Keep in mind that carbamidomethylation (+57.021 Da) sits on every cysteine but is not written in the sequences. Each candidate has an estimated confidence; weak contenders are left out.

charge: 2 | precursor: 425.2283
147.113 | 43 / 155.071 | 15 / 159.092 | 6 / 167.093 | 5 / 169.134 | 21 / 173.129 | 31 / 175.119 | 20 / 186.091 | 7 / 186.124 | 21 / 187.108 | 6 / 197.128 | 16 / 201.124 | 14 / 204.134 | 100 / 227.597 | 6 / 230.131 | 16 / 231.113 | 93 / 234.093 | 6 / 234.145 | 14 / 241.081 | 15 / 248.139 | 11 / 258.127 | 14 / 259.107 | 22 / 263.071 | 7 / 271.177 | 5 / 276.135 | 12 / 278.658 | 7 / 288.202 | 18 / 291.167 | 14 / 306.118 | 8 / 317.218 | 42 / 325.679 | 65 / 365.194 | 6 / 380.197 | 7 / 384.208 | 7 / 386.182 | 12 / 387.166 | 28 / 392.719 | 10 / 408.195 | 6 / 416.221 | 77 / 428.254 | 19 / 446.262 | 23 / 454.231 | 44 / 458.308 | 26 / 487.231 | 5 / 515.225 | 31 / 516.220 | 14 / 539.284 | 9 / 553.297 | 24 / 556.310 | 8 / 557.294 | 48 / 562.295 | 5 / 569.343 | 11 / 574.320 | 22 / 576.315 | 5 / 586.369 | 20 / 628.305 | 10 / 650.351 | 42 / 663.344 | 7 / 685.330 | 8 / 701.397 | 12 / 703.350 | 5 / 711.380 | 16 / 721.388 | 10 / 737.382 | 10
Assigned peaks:
y1: 147.11
y2-H2O: 186.12
y2-NH3: 187.11
y2: 204.13
a2: 248.14
b2-H2O: 258.13
b2-NH3: 259.11
b2: 276.14
y5-H2O 2+: 278.66
y3: 317.22
b3-H2O: 386.18
b3-NH3: 387.17
precursor-H2O 2+: 416.22
y4-H2O: 428.25
y4: 446.26
b4-H2O: 515.23
y5-H2O: 556.31
y5-NH3: 557.29
y5: 574.32
b5-H2O: 628.31
b6-H2O: 685.33
y6: 721.39
Best candidate: QFQELGK (secure, 99%)
Elemental formula: C38H60N10O12 | Theoretical neutral mass: 848.4392 Da | Precursor error: +3.3 ppm | Explained intensity: 45% | Bonds covered: 6 of 6 | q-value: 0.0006 | Protein's organism: Mus musculus | Neutral mass: 848.442 Da

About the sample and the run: The biological material was derived from Mus musculus. Experimental condition: genotype: wild type; material: platelet releasate; treatment: thrombin 0.5 U/ml; time: 5 min; sex: male. Digestion enzyme: trypsin. The fragmentation method was HCD, and the measurements were made on Q Exactive HF.